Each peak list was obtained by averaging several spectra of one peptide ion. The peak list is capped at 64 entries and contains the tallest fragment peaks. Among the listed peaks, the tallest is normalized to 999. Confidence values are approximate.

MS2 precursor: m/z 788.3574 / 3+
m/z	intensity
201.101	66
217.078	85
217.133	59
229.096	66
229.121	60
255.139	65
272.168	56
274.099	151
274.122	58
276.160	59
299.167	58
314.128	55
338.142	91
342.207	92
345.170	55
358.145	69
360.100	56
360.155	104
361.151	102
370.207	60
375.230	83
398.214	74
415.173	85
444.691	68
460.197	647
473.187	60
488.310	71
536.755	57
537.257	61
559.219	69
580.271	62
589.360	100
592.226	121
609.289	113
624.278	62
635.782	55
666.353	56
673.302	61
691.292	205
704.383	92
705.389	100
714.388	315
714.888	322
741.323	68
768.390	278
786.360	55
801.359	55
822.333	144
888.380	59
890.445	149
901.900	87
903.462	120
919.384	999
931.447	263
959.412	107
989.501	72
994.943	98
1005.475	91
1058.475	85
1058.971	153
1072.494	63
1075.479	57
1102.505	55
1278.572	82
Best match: NGWNSTVEAISEGVPMVC(cam)C(cam)PR
ID confidence: 0.99
Chemical formula: C98H155N29O33S3 | Monoisotopic mass: 2362.0504 Da | Matched intensity: 41% | Backbone bonds with an ion: 11 of 20 | Protein match: DIMBOA UDP-glucosyltransferase BX9 (BX9, B4G072) | Residues: 354-374 | Species: Zea mays | Order not fixed by the main ion series: N1-W3, N4-S5, T6-E8, S11-E12, G13-V14, P20-R21
Fragment assignments: y2+ 272.168, y4+ 592.226, y5+ 691.292, y6+ 822.333, y7+ 919.384, y7++ 460.197, y9+ 1075.479, b3+ 358.145, b5+ 559.219, b8+ 888.380, b9+ 959.412, b10+ 1072.494, y2-NH3+ 255.139, y3-NH3+ 415.173, y18-NH3++ 994.943, b7-H2O+ 741.323, internal SEG 274.099

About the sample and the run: The biological material was derived from Zea mays. Fragmentation | CID.